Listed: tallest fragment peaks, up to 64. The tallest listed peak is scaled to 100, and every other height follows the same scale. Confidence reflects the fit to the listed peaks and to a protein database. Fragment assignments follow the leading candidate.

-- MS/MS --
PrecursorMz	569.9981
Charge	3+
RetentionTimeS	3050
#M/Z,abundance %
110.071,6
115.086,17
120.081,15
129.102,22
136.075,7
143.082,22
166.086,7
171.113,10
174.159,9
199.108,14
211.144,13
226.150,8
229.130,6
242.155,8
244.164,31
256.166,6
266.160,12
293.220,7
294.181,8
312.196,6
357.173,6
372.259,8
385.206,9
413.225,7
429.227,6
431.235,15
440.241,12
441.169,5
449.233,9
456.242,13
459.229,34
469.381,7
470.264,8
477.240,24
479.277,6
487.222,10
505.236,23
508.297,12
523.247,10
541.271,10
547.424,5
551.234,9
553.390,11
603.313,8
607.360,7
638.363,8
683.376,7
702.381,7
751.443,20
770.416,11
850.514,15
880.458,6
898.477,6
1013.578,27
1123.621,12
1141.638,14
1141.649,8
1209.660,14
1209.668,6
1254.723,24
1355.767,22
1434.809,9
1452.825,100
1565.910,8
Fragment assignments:
- Imm-H, 110.07
- a2, 115.09
- y1-H2O, 129.10
- Imm-Y, 136.08
- b2, 143.08
- int(PT-CO), 171.11
- int(PT), 199.11
- int(LP), 211.14
- y2, 244.16
- b3, 256.17
- int(HK), 266.16
- y3, 372.26
- int(PTIQY), 603.31
- y5, 638.36
- int(PTIQYV), 702.38
- y6, 751.44
- y7, 850.51
- y8, 1013.58
- y9-H2O, 1123.62
- y9, 1141.64
- y10, 1254.72
- y11, 1355.77
- y12-H2O, 1434.81
- y12, 1452.83
- y13, 1565.91
Possible peptides:
- AALPTIQYVLEHKPK (0.99)
Modifications: none
Elemental formula: C80H130N20O21
Calculated monoisotopic mass: 1706.9719 Da
Share of listed intensity explained: 53%
Cleavages seen: 11 of 14
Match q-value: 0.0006
Precursor neutral mass: 1706.972 Da
Peptide ends: one end was not made by the enzyme

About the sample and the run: The protease used was trypsin.